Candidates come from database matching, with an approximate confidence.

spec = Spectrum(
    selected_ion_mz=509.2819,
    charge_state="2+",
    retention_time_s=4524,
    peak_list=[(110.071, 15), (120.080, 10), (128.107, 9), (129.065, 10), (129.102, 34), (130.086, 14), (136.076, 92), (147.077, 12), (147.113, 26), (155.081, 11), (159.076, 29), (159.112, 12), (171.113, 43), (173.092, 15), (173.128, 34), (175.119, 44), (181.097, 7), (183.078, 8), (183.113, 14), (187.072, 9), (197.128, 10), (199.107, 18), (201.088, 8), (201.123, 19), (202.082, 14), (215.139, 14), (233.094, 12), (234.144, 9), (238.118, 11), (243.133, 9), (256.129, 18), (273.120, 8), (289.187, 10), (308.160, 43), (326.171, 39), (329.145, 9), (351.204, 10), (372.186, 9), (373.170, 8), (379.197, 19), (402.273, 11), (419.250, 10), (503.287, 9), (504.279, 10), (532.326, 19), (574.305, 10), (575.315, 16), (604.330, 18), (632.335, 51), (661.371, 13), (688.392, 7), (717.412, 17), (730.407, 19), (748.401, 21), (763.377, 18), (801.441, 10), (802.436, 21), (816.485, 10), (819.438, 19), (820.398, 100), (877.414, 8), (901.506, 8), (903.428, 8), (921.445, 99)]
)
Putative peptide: SSLNDVLAAK (high, 90%)
Monoisotopic mass: 1016.5502 Da
Intensity explained: 11%
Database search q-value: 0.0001
From protein: Tetratricopeptide repeat protein 4 (Ttc4, Q8R3H9)
Residues: 135-144
Neutral mass: 1016.549 Da
Fragment matches:
147.11  y1+ +K
289.19  y3+ +AA
402.27  y4+ +L
730.41  y7+ +NDV
129.10  y1-H2O+
130.09  y1-NH3+
201.12  y2-NH3+
147.08  a2+

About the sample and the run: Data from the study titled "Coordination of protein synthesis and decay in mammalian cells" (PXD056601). Organism(s): Mus musculus. Digestion protease: trypsin. Instrument and fragmentation method: Orbitrap Exploris 480, HCD.